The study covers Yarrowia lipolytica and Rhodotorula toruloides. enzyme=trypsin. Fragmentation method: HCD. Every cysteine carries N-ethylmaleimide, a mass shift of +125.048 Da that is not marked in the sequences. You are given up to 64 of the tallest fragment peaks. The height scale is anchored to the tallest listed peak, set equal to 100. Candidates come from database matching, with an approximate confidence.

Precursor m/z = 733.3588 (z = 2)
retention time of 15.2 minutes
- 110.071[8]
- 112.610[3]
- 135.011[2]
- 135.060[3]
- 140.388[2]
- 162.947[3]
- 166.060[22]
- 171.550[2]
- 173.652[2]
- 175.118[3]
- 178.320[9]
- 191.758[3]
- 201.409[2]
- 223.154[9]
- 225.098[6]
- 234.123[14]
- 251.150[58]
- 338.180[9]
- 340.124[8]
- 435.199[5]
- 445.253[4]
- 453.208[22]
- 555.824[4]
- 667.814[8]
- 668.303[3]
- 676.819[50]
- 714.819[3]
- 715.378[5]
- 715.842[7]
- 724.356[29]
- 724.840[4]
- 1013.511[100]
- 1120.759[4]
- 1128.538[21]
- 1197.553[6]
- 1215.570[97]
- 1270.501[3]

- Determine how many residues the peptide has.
  14 residues long.

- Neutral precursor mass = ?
  Taking the proton mass 1.00728 off the m/z and then multiplying by 2 gives 1464.703 Da.

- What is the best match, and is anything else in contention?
  IHSDPSNAQANGVR (confidence 99%)

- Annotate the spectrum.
  y1 175.118; y4 445.253; y7 715.378; y10 1013.511; y11 1128.538; y12 1215.570; y13^2 676.819; b2 251.150; b3 338.180; b4 453.208; y12-H2O 1197.553; y13-H2O^2 667.814; y13-NH3^2 668.303; b4-H2O 435.199; a2 223.154; p-H2O^2 724.356; p-NH3^2 724.840; HS internal 225.098; HSD internal 340.124; immonium H 110.071

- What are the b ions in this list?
  b2, b3 and b4.

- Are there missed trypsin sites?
  None were missed.

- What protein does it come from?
  Profilin (FGENESH: predicted gene_10.13, A0A061AKI4, Rhodotorula toruloides), residues 49 to 62.